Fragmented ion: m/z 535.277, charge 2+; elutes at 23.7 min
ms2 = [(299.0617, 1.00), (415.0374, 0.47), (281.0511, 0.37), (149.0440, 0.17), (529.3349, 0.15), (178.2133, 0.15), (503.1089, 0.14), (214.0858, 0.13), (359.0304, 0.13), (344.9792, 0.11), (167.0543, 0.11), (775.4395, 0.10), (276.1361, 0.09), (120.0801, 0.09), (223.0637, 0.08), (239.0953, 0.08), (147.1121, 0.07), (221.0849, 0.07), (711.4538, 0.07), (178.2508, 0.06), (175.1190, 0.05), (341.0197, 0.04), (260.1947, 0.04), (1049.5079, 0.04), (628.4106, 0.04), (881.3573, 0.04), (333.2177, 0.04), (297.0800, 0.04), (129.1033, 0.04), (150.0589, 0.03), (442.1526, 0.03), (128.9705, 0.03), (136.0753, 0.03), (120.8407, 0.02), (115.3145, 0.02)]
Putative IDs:
  FM(ox)M(ox)VPVSVK (prob. 90%)
Chemical formula: C48H80N10O13S2 | Theoretical neutral mass: 1068.5348 Da | Explained intensity: 13% | Backbone bonds with an ion: 5 of 8 | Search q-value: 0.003 | Observed mass: 1068.539 Da
Identified fragments: 120.0801 (imm. F) | 129.1033 (y(1)-H2O+) | 147.1121 (y(1)+) | 333.2177 (y(3)+) | 442.1526 (b(3)+) | 529.3349 (y(5)+) | 628.4106 (y(6)+) | 775.4395 (y(7)+)

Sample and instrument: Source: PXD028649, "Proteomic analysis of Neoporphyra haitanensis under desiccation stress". In terms of species, the sample is from Pyropia haitanensis. Conditions of this sample: material: thalli; treatment: hydrated (control). Digest: trypsin. Acquisition details: instrument Orbitrap Fusion Lumos, fragmentation HCD.